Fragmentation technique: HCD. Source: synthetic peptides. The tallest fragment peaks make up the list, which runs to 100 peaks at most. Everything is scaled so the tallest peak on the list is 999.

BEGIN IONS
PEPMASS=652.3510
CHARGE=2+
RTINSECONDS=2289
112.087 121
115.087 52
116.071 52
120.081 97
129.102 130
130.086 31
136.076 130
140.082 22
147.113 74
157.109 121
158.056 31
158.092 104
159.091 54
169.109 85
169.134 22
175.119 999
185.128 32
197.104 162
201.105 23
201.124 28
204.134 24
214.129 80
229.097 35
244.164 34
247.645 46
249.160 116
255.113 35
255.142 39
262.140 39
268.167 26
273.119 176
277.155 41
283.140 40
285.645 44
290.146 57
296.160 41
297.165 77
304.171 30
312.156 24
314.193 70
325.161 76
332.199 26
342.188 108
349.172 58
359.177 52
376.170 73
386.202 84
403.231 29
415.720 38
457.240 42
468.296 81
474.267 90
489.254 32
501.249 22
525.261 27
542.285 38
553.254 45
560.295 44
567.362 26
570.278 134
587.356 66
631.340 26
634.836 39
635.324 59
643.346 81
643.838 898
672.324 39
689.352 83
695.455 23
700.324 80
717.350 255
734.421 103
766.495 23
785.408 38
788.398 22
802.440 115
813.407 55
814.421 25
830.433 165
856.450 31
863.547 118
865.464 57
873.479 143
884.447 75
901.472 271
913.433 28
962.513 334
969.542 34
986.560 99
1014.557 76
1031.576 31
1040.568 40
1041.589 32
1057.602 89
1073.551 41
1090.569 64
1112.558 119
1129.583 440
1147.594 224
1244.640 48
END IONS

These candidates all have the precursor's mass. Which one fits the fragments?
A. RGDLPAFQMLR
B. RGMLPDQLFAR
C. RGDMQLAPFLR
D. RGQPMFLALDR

D

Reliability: 0.99
Labelled peaks:
| m/z | ion |
|---|---|
| 112.087 | R-NH3 immonium |
| 120.081 | F immonium |
| 157.109 | y1-H2O |
| 158.092 | y1-NH3 |
| 175.119 | y1 |
| 185.128 | int. LA |
| 197.104 | b2-NH3 |
| 214.129 | b2 |
| 273.119 | y2-NH3 |
| 283.140 | int. GQP |
| 285.645 | b5++ |
| 290.146 | y2 |
| 314.193 | a3 |
| 325.161 | b3-NH3 |
| 332.199 | int. FLA |
| 342.188 | b3 |
| 359.177 | b6++ |
| 376.170 | int. PMF |
| 386.202 | y3-NH3 |
| 403.231 | y3 |
| 415.720 | b7++ |
| 457.240 | y4-NH3 |
| 474.267 | y4 |
| 489.254 | int. PMFL |
| 542.285 | a5 |
| 553.254 | b5-NH3 |
| 570.278 | b5 |
| 587.356 | y5 |
| 643.346 | precursor-H2O++ |
| 643.838 | precursor-NH3++ |
| 689.352 | a6 |
| 700.324 | b6-NH3 |
| 717.350 | b6 |
| 734.421 | y6 |
| 802.440 | a7 |
| 813.407 | b7-NH3 |
| 830.433 | b7 |
| 865.464 | y7 |
| 873.479 | a8 |
| 884.447 | b8-NH3 |
| 901.472 | b8 |
| 962.513 | y8 |
| 986.560 | a9 |
| 1014.557 | b9 |
| 1073.551 | y9-NH3 |
| 1090.569 | y9 |
| 1112.558 | b10-NH3 |
| 1129.583 | b10 |
| 1147.594 | y10 |